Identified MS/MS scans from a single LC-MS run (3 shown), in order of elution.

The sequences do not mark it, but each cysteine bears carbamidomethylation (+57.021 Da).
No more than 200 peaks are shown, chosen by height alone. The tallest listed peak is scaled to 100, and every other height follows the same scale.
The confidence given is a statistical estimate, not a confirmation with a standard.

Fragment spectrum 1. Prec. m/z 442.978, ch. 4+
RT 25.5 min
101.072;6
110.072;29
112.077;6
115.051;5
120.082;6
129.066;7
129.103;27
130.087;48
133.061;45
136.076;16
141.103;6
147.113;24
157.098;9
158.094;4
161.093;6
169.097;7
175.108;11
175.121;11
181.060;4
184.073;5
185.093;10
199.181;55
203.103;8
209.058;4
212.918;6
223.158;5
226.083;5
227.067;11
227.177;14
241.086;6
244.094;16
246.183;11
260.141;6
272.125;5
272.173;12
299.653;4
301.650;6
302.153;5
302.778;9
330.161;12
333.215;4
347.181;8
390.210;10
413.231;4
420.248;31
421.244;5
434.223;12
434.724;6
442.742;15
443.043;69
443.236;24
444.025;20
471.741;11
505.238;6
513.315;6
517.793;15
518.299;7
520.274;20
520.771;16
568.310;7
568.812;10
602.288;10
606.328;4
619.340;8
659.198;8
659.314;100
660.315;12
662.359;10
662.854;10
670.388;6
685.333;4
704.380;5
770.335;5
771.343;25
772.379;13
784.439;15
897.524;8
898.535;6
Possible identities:
* DQTTSTTHINHISSVK - 0.99
Mods: none
Precursor neutral mass: 1767.883 Da
Residues whose order the peaks leave open: D1-Q2, S5-T6, H11-I12
Labelled peaks: 130.087: y1-NH3; 420.248: y4; 110.072: Imm-H; 129.103: y1-H2O; 147.113: y1; 244.094: b2; 517.793: y9++; 784.439: y7; 246.183: y2; 227.067: b2-NH3; 662.359: y12++; 568.812: y10++ M+1; 897.524: y8; 568.310: y10++; 518.299: y9++ M+1; 670.388: y6; 898.535: y8 M+1; 101.072: Imm-Q; 704.380: y13-NH3++; 226.083: b2-H2O; 333.215: y3

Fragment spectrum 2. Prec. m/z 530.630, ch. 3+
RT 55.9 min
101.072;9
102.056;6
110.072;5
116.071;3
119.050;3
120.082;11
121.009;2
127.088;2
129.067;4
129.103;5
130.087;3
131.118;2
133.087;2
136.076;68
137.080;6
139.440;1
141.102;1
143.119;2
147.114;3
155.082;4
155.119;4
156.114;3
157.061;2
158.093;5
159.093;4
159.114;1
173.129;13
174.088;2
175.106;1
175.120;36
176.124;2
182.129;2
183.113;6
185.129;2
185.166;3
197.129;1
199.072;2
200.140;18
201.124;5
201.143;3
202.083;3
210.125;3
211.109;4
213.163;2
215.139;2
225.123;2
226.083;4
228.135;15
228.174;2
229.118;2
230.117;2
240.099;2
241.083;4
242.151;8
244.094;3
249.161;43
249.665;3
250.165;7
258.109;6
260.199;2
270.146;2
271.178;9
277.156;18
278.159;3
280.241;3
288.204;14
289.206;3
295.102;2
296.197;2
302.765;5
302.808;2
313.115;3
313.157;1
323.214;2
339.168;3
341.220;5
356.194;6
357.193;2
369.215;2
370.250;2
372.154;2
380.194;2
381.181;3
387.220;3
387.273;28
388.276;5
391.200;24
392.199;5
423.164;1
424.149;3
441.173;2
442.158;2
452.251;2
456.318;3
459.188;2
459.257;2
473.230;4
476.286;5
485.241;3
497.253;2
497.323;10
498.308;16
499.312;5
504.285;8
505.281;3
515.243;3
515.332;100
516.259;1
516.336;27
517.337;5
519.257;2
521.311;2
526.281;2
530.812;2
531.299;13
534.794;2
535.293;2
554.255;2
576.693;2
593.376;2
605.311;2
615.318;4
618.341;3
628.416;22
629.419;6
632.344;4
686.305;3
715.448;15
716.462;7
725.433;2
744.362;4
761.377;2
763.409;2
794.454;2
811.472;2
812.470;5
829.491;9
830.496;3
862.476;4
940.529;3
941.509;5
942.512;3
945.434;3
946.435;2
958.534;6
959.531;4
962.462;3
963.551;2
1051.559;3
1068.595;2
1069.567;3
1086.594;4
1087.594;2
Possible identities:
* YLNLQENSIQVIR - 0.99
Mods: none
Precursor neutral mass: 1588.868 Da
Residues whose order the peaks leave open: Y1-L2
Labelled peaks: 515.332: y4; 136.076: Imm-Y; 249.161: a2; 175.120: y1; 387.273: y3; 516.336: y4 M+1; 391.200: b3; 628.416: y5; 277.156: b2; 200.140: internal LN-CO; 498.308: y4-NH3; 228.135: internal LN; 715.448: y6; 288.204: y2; 173.129: internal SI-CO; 497.323: y4-H2O; 271.178: y2-NH3; 829.491: y7; 101.072: Imm-Q; 242.151: internal LQ; 504.285: b4; 250.165: a2 M+1; 629.419: y5 M+1; 183.113: internal SI-H2O; 137.080: Imm-Y M+1; 958.534: y8; 102.056: Imm-E; 258.109: internal QE; 356.194: internal NLQ; 158.093: y1-NH3; 499.312: y4-NH3 M+1; 341.220: internal LNL; 388.276: y3 M+1; 476.286: a4; 392.199: b3 M+1; 941.509: y8-NH3; 517.337: y4 M+2; 201.124: internal SI; 812.470: y7-NH3; 744.362: b6-NH3; 226.083: internal EN-H2O; 959.531: y8 M+1; 1086.594: y9; 632.344: b5; 615.318: b5-NH3; 185.166: internal VI-CO; 945.434: b8-NH3; 942.512: y8-NH3 M+1; 485.241: internal NLQE; 1069.567: y9-NH3; 830.496: y7 M+1; 940.529: y8-H2O; 278.159: b2 M+1; 202.083: internal NS; 962.462: b8; 244.094: internal EN; 289.206: y2 M+1; 201.143: internal LN-CO M+1; 176.124: y1 M+1; 240.099: internal QE-H2O; 213.163: internal VI; 535.293: y9-NH3++; 459.188: internal QENS; 1087.594: y9 M+1; 946.435: b8-NH3 M+1; 370.250: y3-NH3; 174.088: internal NS-CO; 372.154: internal QEN; 534.794: y9-H2O++; 230.117: internal QE-CO

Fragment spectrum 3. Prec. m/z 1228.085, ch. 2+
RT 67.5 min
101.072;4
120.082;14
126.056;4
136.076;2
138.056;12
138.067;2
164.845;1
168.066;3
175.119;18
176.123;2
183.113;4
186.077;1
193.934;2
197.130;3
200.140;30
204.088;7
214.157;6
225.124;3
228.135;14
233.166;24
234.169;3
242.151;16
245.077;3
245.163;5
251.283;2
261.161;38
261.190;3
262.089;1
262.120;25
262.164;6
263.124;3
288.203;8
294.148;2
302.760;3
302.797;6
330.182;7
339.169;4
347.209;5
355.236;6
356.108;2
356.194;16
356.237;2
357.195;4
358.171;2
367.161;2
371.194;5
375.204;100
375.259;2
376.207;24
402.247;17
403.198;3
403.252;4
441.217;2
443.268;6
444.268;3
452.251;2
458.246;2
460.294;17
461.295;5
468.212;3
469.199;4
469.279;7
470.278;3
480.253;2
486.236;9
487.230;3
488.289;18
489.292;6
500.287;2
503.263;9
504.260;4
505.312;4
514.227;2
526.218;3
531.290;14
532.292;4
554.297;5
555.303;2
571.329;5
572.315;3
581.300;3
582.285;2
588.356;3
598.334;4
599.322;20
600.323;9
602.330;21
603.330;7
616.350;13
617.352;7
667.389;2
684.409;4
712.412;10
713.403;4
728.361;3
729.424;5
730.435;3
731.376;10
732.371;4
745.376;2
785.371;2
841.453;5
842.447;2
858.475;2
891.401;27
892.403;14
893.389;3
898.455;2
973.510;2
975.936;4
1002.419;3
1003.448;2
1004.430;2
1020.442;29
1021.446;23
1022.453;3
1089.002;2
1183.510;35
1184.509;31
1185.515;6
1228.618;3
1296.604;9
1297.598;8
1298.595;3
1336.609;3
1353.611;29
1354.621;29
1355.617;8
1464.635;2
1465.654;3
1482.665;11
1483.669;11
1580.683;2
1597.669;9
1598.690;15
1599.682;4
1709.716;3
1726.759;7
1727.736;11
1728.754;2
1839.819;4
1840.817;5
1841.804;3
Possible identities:
* IFNIQLEDEGLYECEAENIR - 0.99
Mods: only the fixed ones
Precursor neutral mass: 2454.155 Da
Residues whose order the peaks leave open: I1-F2
Labelled peaks: 375.204: b3; 261.161: b2; 1183.510: y9; 1184.509: y9 M+1; 200.140: internal NI-CO; 1353.611: y11; 1020.442: y8; 1354.621: y11 M+1; 891.401: y7; 262.120: internal FN; 376.207: b3 M+1; 233.166: a2; 1021.446: y8 M+1; 602.330: y5; 599.322: b5-NH3; 488.289: b4; 175.119: y1; 402.247: y3; 460.294: a4; 242.151: internal IQ; 356.194: internal NIQ; 228.135: internal NI; 120.082: Imm-F; 531.290: y4; 892.403: y7 M+1; 616.350: b5; 1483.669: y12 M+1; 1482.665: y12; 712.412: b6-NH3; 731.376: y6; 503.263: internal FNIQ; 1597.669: y13; 1296.604: y10; 600.323: b5-NH3 M+1; 1297.598: y10 M+1; 288.203: y2; 1355.617: y11 M+2; 617.352: b5 M+1; 469.279: internal NIQL; 1726.759: y14; 603.330: y5 M+1; 1185.515: y9 M+2; 489.292: b4 M+1; 214.157: internal IQ-CO; 355.236: internal IQL; 461.295: a4 M+1; 729.424: b6; 347.209: a3; 1840.817: y15 M+1; 841.453: b7-NH3; 371.194: internal QLE; 1839.819: y15; 101.072: Imm-Q; 403.252: y3 M+1; 532.292: y4 M+1; 357.195: internal NIQ M+1; 598.334: b5-H2O; 975.936: y16-NH3++; 245.077: internal ED; 1022.453: y8 M+2; 1465.654: y12-NH3; 470.278: internal NIQL M+1; 1709.716: y14-NH3; 1002.419: y8-H2O; 263.124: internal FN M+1; 588.356: a5; 234.169: a2 M+1; 1336.609: y11-NH3; 1298.595: y10 M+2; 358.171: b3-NH3; 973.510: b8; 1580.683: y13-NH3; 1464.635: y12-H2O; 356.237: internal IQL M+1; 858.475: b7; 1089.002: y18-H2O++; 136.076: Imm-Y; 176.123: y1 M+1

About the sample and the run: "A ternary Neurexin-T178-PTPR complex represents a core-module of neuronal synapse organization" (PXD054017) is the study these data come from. The study covers Mus musculus and Rattus norvegicus. The digest was prepared with trypsin. The experiment used HCD for fragmentation.